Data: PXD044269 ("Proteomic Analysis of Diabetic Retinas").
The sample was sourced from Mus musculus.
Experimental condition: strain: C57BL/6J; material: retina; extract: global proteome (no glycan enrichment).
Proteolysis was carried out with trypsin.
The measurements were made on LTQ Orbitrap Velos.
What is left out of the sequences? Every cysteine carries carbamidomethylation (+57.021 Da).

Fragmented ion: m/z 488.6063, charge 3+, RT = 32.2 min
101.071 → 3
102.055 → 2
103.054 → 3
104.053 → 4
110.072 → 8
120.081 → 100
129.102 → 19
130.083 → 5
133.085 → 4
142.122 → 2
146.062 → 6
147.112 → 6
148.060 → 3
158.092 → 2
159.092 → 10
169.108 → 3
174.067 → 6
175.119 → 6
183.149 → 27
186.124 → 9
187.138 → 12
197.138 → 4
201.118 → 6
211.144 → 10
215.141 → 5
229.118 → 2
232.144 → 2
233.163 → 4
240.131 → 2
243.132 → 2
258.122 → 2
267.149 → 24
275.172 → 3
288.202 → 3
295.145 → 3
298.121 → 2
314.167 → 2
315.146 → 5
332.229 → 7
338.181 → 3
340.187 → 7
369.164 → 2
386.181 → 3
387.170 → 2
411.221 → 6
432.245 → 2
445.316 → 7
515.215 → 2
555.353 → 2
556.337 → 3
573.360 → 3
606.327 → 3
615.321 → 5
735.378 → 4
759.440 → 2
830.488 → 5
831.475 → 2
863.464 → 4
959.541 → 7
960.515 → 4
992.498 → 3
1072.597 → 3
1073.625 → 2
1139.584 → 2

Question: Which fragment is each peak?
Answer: {"Imm-F": 120.08, "int PL-CO": 183.15, "a2+": 267.15, "y1-H2O+": 129.10, "Imm-W": 159.09, "int PL": 211.14, "int GK": 186.12, "y3+": 332.23, "y8+": 959.54, "y4+": 445.32, "int PLE": 340.19, "y1+": 147.11, "int PLEA": 411.22, "int WQ": 315.15, "y7+": 830.49, "Imm-Q": 101.07, "int AWQ": 386.18, "y9+": 1072.60, "y5-NH3+": 556.34, "b2+": 295.15, "int AW": 258.12, "y6+": 759.44, "int LE": 243.13, "Imm-E": 102.06}

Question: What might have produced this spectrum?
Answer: FFPLEAWQIGKK [99%]

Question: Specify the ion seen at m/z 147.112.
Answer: Ion y1+ is the peak at m/z 147.112: the last residue (K), charge 1+.

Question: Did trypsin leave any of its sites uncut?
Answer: 1, C-terminal to K11.